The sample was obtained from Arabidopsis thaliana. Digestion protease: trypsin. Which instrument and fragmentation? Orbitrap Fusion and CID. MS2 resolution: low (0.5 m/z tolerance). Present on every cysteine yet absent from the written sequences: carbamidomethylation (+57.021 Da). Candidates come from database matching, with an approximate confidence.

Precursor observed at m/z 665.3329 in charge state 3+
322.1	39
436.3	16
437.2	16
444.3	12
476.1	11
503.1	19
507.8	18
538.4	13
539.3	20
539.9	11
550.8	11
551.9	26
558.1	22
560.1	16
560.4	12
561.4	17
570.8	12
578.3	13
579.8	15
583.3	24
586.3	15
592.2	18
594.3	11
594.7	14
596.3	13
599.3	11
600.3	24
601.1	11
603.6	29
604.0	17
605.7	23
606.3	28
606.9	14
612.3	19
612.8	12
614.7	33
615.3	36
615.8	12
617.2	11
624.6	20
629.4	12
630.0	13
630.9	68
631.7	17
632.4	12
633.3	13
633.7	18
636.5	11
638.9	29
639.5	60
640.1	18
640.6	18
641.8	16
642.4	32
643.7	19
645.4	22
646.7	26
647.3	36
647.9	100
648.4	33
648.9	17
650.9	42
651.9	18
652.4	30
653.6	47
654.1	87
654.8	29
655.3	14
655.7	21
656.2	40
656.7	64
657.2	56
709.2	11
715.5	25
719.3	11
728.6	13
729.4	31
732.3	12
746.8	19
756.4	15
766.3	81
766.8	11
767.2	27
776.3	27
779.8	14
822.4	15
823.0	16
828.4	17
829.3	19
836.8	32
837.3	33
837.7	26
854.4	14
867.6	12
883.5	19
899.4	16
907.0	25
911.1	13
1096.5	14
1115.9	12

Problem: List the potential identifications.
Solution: SKDLAAEAIDTLNNTDFR
Assignment confidence: confident, 99%

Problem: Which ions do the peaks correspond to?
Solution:
ion	m/z
y2	322.1
y3	437.2
b4	444.3
b10++	507.8
y4	538.4
b6	586.3
b12++	615.3
y5	652.4
b7	715.5
y6	766.3
b16++	837.3
b9	899.4

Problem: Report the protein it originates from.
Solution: RRM domain-containing protein (C24_LOCUS15513, A0A5S9XK88), residues 143 to 160 (other genes whose proteins hold it: 2).

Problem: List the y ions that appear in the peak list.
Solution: y2, y3, y4, y5 and y6.

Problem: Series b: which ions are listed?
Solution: b4, b6, b7, b9, b10, b12 and b16.